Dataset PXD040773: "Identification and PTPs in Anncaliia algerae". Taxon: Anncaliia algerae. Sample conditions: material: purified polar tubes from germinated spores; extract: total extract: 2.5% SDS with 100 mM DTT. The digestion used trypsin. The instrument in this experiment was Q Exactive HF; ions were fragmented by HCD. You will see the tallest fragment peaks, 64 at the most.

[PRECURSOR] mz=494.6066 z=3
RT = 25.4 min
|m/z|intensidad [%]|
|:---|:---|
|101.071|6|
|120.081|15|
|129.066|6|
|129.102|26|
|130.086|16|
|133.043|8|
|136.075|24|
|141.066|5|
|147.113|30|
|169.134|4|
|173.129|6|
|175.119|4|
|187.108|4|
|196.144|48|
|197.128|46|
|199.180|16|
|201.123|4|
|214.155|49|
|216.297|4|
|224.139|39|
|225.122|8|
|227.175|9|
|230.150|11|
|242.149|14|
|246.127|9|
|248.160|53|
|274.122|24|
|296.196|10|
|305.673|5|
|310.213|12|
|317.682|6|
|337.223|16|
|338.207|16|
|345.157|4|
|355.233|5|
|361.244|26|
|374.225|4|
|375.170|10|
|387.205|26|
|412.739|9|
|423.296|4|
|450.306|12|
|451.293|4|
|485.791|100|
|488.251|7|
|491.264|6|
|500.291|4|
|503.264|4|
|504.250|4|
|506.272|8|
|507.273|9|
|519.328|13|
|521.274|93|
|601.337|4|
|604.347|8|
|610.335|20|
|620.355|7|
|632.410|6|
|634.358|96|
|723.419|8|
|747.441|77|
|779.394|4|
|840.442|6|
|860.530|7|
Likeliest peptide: KTVYTADVLC[Carbamidomethyl]ALK (confidence 0.90)
Modified residues: carbamidomethylation on C10
Elemental formula: C66H112N16O20S
Monoisotopic mass: 1480.7960 Da
Matched intensity: 12%
Protein: Histone H4 (H312_00327, A0A059F5M5)
Residues: 84-96
Organism: Anncaliia algerae
Residues whose order the peaks leave open: K1-T2, V3-D7, C10-L12
Peak labels: 147.113 [y(1)], 491.264 [y(4)], 604.347 [y(5)], 230.150 [b(2)], 779.394 [b(7)], 129.102 [y(1)-H2O], 130.086 [y(1)-NH3], 133.043 [C(cam) immonium], 136.075 [Y immonium]
Another precursor seems to contribute: QLIIC[Carbamidomethyl]ITK (2+), giving 242.149 [b(2)], 248.160 [y(2)], 355.233 [b(3)], 361.244 [y(3)], 521.274 [y(4)], 634.358 [y(5)], 747.441 [y(6)], 860.530 [y(7)]